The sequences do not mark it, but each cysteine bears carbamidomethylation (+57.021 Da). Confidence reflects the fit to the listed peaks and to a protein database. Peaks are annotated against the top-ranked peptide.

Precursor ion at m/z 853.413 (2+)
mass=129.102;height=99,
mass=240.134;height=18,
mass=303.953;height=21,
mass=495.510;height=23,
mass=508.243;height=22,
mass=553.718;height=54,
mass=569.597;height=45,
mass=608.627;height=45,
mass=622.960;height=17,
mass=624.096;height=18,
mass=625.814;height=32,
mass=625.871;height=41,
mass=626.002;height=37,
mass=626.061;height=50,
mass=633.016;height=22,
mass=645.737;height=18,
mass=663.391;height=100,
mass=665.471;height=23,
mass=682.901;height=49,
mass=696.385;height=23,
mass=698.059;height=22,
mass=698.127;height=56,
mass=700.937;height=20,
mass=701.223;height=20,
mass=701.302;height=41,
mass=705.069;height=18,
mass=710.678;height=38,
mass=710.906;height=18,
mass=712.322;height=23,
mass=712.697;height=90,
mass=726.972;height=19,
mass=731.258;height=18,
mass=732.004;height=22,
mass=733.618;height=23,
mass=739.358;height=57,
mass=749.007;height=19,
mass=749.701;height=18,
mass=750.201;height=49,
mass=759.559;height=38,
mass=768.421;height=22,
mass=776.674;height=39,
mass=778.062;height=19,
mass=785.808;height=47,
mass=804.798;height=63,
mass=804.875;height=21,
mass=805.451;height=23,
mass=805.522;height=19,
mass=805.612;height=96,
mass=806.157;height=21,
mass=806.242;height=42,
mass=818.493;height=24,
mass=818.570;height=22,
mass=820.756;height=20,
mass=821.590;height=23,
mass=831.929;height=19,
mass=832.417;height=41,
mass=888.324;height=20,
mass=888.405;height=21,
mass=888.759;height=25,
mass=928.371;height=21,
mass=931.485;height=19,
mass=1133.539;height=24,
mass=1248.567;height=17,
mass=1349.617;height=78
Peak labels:
y_7	832.417
y_8	931.485
y_10	1133.539
y_11	1248.567
y_12	1349.617
y_13++	739.358
y_1-H2O	129.102
Best match: VEKTDSDVTQAQQEK
How sure: 90%
Elemental formula: C69H116N20O30; Share of listed intensity explained: 16%; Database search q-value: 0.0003; Source protein: Protein angel homolog 2 (Angel2, Q8K1C0); Species: Mus musculus; Precursor neutral mass: 1704.811 Da; Stretches of unproven order: V1-E2, S6-D7, T9-K15

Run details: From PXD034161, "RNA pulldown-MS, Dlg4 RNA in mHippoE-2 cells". organism=Mus musculus. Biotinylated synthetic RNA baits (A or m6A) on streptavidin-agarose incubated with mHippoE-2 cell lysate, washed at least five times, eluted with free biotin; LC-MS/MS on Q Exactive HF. The sample: strain: mHippoE-2; material: hippocampal cell line lysate; extract: RNA pulldown, streptavidin-agarose, biotin elution. The proteins were cleaved with trypsin. The mass spectrometer was Q Exactive HF.